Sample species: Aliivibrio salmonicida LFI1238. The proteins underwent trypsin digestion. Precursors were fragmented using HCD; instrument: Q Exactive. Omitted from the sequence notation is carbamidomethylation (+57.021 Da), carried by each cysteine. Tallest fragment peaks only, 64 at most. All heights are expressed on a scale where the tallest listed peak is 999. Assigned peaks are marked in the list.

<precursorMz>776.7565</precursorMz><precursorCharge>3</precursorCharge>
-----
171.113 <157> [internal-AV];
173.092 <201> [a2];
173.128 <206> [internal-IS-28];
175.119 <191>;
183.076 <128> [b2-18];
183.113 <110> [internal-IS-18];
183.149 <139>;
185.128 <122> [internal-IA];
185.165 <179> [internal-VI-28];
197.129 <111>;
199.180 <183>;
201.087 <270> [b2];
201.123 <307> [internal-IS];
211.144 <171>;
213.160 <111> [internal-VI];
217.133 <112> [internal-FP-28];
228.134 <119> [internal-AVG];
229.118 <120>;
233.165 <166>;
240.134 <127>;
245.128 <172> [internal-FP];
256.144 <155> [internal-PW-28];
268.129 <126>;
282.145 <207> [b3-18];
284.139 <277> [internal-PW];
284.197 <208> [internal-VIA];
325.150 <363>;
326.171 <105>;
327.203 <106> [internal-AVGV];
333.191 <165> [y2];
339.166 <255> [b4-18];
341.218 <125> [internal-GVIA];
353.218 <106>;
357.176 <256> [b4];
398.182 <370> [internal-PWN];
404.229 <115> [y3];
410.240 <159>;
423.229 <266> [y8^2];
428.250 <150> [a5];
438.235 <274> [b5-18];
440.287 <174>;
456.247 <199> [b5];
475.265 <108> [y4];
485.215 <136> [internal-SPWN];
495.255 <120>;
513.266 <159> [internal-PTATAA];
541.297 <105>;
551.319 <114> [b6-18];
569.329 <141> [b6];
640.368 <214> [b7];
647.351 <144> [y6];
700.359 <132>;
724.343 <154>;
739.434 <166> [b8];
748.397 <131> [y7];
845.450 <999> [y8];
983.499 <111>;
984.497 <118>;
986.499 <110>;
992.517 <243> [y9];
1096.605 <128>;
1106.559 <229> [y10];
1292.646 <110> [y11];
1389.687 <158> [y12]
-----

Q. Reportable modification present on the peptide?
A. No, none.

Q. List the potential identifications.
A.
1. EAVGVIAVISPWNFPTATAAWK - fairly confident, 90%

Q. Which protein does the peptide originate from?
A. Aldehyde dehydrogenase (VSAL_I0877, B6EHY3), residues 145 to 166.

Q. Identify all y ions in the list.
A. y2, y3, y4, y6, y7, y8, y9, y10, y11 and y12.

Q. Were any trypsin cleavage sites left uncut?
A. No site was missed.

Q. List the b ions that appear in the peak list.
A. b2, b4, b5, b6, b7 and b8.